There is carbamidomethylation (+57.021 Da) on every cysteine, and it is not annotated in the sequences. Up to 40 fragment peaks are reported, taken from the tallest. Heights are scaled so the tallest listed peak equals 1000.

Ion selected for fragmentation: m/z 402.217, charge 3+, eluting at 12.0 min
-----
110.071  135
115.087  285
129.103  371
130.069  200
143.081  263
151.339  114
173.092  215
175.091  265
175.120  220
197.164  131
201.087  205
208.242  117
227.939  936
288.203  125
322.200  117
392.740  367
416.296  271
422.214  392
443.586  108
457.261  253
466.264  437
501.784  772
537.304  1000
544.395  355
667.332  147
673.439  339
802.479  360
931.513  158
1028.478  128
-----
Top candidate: MAAEEEKKLR - high
Molecular formula: C50H89N15O17S | Calculated monoisotopic mass: 1203.6282 Da | Matched intensity: 67% | Bonds covered: 9 of 9 | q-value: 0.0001 | Precursor neutral mass: 1203.629 Da
Peak assignments: internal-AA-CO (115.087), internal-AA (143.081), internal-AE-CO (173.092), a2 (175.091), y1 (175.120), internal-AE (201.087), y2 (288.203), y6-H2O++ (392.740), y3 (416.296), y7-H2O++ (457.261), y7++ (466.264), y8++ (501.784), y9++ (537.304), y4 (544.395), y5 (673.439), y6 (802.479), y7 (931.513)

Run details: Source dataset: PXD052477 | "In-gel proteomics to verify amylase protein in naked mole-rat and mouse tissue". The study's record names Mus musculus and Heterocephalus glaber. Recorded for this sample: extract: in-gel tryptic digest. Enzymatic digestion was performed using trypsin. Spectra from Orbitrap Exploris 480, fragmentation method HCD.